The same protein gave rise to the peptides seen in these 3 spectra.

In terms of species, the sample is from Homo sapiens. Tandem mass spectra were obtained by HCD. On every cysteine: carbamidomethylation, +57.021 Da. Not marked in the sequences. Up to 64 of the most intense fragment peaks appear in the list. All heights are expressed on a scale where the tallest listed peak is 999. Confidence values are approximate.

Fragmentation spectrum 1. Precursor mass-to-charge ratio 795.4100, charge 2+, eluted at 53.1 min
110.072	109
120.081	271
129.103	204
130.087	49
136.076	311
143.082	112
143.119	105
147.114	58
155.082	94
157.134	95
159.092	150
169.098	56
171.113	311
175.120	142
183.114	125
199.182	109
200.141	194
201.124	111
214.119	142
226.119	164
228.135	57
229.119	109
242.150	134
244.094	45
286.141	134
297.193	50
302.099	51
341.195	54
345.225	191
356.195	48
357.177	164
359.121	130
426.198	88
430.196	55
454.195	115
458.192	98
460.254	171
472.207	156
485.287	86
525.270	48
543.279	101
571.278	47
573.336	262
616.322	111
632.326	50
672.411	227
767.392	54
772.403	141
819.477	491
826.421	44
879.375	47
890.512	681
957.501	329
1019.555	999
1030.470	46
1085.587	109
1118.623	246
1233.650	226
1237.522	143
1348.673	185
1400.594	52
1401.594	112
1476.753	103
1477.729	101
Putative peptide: IGADDVEAFVIDAVR
Probability: 99%
Fragment annotation: {"Imm-F": 120.081, "a_2": 143.119, "b_2": 171.113, "y_1": 175.120, "internal VE-CO": 201.124, "internal VE": 229.119, "b_3": 242.150, "internal GAD": 244.094, "internal DAV": 286.141, "internal ADD": 302.099, "y_3": 345.225, "b_4": 357.177, "internal GADD": 359.121, "b_5-H2O": 454.195, "y_4": 460.254, "b_5": 472.207, "a_6": 543.279, "b_6": 571.278, "y_5": 573.336, "y_6": 672.411, "y_7": 819.477, "y_8": 890.512, "y_9": 1019.555, "y_10": 1118.623, "y_11": 1233.650, "y_12": 1348.673, "y_14": 1476.753}

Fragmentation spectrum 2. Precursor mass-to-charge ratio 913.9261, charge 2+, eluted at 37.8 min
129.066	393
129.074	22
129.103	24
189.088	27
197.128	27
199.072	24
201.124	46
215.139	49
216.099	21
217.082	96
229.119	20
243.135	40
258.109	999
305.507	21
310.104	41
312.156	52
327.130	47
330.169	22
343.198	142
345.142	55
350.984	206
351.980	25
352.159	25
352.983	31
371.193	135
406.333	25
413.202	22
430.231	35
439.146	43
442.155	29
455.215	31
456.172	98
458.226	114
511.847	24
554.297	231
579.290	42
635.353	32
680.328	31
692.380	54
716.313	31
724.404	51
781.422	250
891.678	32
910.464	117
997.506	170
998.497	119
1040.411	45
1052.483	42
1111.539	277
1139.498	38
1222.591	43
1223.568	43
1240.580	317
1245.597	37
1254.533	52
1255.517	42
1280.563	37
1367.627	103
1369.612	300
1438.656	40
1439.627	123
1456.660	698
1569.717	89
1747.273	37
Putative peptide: GAEISEENSEGGLHVDLA
Probability: 99%
Fragment annotation: {"b_2": 129.066, "internal SE-CO": 189.088, "internal SE-H2O": 199.072, "internal IS": 201.124, "internal EI-CO": 215.139, "internal SE": 217.082, "internal DL": 229.119, "internal EI": 243.135, "b_3": 258.109, "internal EIS-H2O": 312.156, "internal EIS": 330.169, "a_4": 343.198, "internal HVD": 352.159, "b_4": 371.193, "a_5": 430.231, "b_5": 458.226, "y_5": 554.297, "b_7": 716.313, "y_7": 724.404, "y_8": 781.422, "y_9": 910.464, "y_10": 997.506, "y_11": 1111.539, "y_12-NH3": 1223.568, "y_12": 1240.580, "y_13": 1369.612, "y_14-H2O": 1438.656, "y_14-NH3": 1439.627, "y_14": 1456.660}

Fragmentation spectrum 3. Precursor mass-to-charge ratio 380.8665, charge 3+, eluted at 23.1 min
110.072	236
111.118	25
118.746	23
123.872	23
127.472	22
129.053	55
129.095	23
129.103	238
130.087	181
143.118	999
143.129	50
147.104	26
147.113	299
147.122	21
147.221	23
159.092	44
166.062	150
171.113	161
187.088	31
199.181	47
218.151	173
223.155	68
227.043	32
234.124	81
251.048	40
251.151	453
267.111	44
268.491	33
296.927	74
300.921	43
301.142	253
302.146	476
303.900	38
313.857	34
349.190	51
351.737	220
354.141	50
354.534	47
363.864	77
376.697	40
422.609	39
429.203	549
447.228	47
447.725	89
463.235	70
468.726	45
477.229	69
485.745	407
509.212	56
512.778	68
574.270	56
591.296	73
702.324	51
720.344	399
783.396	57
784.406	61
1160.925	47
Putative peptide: GLLHEQNMAK
Probability: 99%
Fragment annotation: {"Imm-H": 110.072, "y_1-H2O": 129.103, "y_1-NH3": 130.087, "a_2": 143.118, "y_1": 147.113, "b_2": 171.113, "y_2": 218.151, "internal LH-CO": 223.155, "internal LH": 251.151, "internal HE": 267.111, "y_3": 349.190, "y_7++": 429.203, "y_4": 463.235, "y_8-NH3++": 477.229, "y_8++": 485.745, "internal HEQN": 509.212, "y_5-NH3": 574.270, "y_5": 591.296, "y_6-H2O": 702.324, "y_6": 720.344}

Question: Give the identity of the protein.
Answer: Eukaryotic translation initiation factor 3 subunit M (EIF3M, Q7L2H7).

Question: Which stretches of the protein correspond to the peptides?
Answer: GAEISEENSEGGLHVDLA (26-43), GLLHEQNMAK (267-276), IGADDVEAFVIDAVR (303-317).

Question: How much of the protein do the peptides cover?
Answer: 43 of 374 residues; coverage 11%.